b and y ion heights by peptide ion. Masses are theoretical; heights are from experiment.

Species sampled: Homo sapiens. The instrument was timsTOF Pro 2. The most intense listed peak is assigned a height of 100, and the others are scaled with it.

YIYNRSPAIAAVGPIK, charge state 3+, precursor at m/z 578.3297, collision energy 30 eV
1. 277.1547|21 = b2
2. 357.2496|10 = y3
3. 399.2007|22 = b6++
4. 414.2711|27 = y4
5. 447.7271|21 = b7++
6. 483.2456|3 = b8++
7. 513.3395|18 = y5
8. 554.2609|6 = b4
9. 575.3062|41 = b10++
10. 584.3766|22 = y6
11. 610.8248|16 = b11++
12. 647.3855|16 = y13++
13. 655.4138|39 = y7
14. 660.3589|19 = b12++
15. 688.8697|13 = b13++
16. 710.3621|20 = b5
17. 728.9172|100 = y14++
18. 768.4978|9 = y8
19. 785.4592|23 = y15++
20. 793.9381|26 = b15++
21. 797.3940|21 = b6
22. 839.5349|31 = y9
23. 894.4468|13 = b7
24. 936.5877|4 = y10
25. 965.4839|13 = b8
26. 1078.5680|9 = b9
27. 1220.6422|9 = b11
28. 1376.7321|10 = b13

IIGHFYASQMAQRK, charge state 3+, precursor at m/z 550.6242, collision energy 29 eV
1. 284.1969|28 = b3
2. 317.1787|38 = y5++
3. 421.2558|27 = b4
4. 424.7240|36 = y7++
5. 431.2725|57 = y3
6. 445.2320|46 = b8++
7. 502.3096|66 = y4
8. 541.7742|56 = y9++
9. 568.3242|14 = b5
10. 615.3084|32 = y10++
11. 633.3501|78 = y5
12. 683.8379|72 = y11++
13. 712.3486|100 = y12++
14. 731.3875|29 = b6
15. 752.3799|16 = b13++
16. 761.4087|22 = y6
17. 768.8906|92 = y13++
18. 802.4246|29 = b7
19. 848.4407|30 = y7
20. 889.4567|9 = b8
21. 919.4778|22 = y8
22. 1017.5153|43 = b9
23. 1082.5411|16 = y9
24. 1148.5558|7 = b10
25. 1229.6095|16 = y10

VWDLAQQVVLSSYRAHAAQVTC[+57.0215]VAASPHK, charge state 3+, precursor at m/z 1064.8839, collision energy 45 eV
1. 305.6690|7 = y6++
2. 381.2245|53 = y3
3. 401.1819|100 = b3
4. 610.3307|89 = y6
5. 869.4298|51 = y8
6. 970.4775|70 = y9
7. 977.4893|71 = y18++
8. 1021.0052|39 = y19++
9. 1062.5529|94 = b19++
10. 1077.5472|75 = y20++
11. 1112.0870|73 = b20++
12. 1127.0815|40 = y21++
13. 1304.6743|61 = y24++
14. 1327.6791|7 = b24++
15. 1340.1929|89 = y25++

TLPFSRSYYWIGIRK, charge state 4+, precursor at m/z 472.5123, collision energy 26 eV
1. 416.2980|100 = y3
2. 468.2767|58 = y7++
3. 473.3195|62 = y4
4. 586.4035|69 = y5
5. 772.4828|62 = y6
6. 788.4252|73 = y12++
7. 1185.6415|60 = y9

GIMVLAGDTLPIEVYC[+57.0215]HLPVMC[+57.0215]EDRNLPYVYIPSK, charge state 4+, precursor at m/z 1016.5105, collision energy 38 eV
1. 302.1533|64 = b3
2. 331.1976|56 = y3
3. 401.2217|100 = b4
4. 514.3058|64 = b5
5. 540.3104|48 = y9++
6. 585.3429|74 = b6
7. 642.3643|46 = b7
8. 675.3824|64 = y11++
9. 757.3913|48 = b8
10. 858.4390|45 = b9
11. 971.5230|65 = b10
12. 1549.2526|20 = b27++

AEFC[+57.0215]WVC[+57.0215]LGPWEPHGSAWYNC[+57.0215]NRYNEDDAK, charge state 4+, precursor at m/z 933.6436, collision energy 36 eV
1. 201.0870|100 = b2
2. 348.1554|62 = b3
3. 508.1860|96 = b4
4. 694.2654|76 = b5
5. 793.3338|53 = b6
6. 854.3527|33 = y7
7. 953.3644|64 = b7
8. 953.3947|85 = y15++
9. 1066.4485|59 = b8
10. 1098.9612|89 = y18++
11. 1123.4700|39 = b9
12. 1390.1013|58 = y23++
13. 1406.6021|87 = b11